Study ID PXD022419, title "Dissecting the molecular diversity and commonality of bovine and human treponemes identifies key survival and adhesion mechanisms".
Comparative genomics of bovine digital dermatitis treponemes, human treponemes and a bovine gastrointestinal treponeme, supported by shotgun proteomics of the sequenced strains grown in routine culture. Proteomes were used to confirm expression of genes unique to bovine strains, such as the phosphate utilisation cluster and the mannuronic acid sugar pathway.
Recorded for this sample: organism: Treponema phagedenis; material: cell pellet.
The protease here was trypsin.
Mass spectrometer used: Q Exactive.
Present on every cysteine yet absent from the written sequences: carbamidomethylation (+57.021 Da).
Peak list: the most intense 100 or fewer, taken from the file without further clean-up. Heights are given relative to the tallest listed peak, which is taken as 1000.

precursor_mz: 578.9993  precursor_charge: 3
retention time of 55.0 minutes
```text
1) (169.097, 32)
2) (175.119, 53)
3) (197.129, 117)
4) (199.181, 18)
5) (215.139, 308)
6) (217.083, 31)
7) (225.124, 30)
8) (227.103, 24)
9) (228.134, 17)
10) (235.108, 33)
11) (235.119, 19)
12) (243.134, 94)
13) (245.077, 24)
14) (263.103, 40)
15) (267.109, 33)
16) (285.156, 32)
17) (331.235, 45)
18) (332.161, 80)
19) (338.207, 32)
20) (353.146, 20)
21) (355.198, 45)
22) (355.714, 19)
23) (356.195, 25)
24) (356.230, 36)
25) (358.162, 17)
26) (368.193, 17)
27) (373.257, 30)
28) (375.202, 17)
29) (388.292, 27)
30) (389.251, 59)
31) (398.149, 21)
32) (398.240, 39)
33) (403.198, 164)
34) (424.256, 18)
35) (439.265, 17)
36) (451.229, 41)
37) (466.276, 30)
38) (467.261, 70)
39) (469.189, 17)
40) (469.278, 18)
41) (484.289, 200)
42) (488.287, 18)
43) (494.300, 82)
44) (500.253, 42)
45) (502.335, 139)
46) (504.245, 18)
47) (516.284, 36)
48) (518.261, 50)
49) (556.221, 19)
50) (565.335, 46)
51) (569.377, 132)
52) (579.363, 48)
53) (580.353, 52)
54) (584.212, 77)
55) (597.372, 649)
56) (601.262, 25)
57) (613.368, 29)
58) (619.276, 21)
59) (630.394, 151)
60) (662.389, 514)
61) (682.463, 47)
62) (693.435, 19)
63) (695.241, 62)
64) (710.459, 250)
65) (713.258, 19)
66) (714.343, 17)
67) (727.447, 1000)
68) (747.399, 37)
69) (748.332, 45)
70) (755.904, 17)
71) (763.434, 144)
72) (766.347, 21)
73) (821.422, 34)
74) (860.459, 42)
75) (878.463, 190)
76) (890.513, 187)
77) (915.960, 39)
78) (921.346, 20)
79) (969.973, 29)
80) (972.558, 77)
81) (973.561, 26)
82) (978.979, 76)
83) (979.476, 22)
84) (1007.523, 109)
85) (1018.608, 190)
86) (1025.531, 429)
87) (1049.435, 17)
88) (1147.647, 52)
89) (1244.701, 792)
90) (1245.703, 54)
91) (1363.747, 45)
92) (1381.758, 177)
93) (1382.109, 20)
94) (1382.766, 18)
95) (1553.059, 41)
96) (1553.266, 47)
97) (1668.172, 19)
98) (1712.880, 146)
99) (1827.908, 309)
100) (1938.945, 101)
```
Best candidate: KAGVQIIFDTPAYAIK
Posterior probability: 0.99
Alternatives: none
Modifications: none
Theoretical neutral mass: 1733.9716 Da
Error: +2.6 ppm
Intensity explained: 39%
Bond coverage: 10 of 15
Neutral mass: 1733.976 Da
Annotated peaks: 597.372 b6; 662.389 y6; 1025.531 y9; 710.459 b7; 484.289 b5; 878.463 y8; 403.198 internal PAYA; 763.434 y7; 569.377 a6; 1007.523 y9-H2O; 494.300 y4; 332.161 internal PAY; 972.558 b9; 467.261 b5-NH3; 682.463 a7; 565.335 y5; 331.235 y3; 860.459 y8-H2O; 398.240 internal GVQI; 356.230 b4; 516.284 internal PAYAI; 285.156 internal GVQ; 466.276 b5-H2O; 973.561 b9 13C; 356.195 internal AGVQ; 693.435 b7-NH3; 228.134 internal AGV
Likely co-fragmented peptide: ELLEDAMEHPEKYPQLTIR, 4+, precursor 578.80. Ions: 175.119 y1; 243.134 b2; 389.251 y3; 502.335 y4; 630.394 y5; 727.447 y6; 890.513 y7; 1018.608 y8; 1147.647 y9; 1244.701 y10; 1381.758 y11; 1712.880 y14; 1827.908 y15